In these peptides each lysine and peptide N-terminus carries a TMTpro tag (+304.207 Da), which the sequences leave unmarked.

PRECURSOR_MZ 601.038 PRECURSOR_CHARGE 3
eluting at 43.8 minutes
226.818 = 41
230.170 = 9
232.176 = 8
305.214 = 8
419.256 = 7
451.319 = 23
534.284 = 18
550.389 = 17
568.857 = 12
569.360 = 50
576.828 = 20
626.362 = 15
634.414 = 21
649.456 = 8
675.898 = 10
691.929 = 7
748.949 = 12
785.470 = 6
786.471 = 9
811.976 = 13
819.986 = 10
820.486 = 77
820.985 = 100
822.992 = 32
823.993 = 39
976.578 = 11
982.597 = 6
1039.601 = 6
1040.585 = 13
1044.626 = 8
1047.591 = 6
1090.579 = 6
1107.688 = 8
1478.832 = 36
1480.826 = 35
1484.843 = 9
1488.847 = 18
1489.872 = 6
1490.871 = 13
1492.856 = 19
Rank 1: NDKGEVVK
Confidence: 99%
Not ruled out: n/a
Molecular formula: C61[13C]21H140N14[15N]6O23
Bonds covered: 5 of 7
From protein: Uncharacterized protein (Bd2212, Q6ML11)
Residues: 161-168
Protein's organism: Bdellovibrio bacteriovorus
Fragment matches:
  305.214 intact tag
  419.256 b1
  451.319 y1
  534.284 b2
  550.389 y2
  576.828 b5++
  626.362 b6++
  634.414 y6++
  649.456 y3
  675.898 b7++
  691.929 y7++

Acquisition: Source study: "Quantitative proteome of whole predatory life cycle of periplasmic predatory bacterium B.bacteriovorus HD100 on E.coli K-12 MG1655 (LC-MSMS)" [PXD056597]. Source organism: Bdellovibrio bacteriovorus HD100. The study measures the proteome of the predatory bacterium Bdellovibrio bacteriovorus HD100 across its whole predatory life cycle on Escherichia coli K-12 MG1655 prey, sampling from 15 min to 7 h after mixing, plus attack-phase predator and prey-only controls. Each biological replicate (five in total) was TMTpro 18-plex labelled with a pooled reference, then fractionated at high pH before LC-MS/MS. Experimental condition: strain: HD100 and K-12 MG1655; material: cell pellet; genotype: wild type; medium: Ca/HEPES buffer. Proteolysis was carried out with trypsin. Source instrument: Orbitrap Fusion Lumos.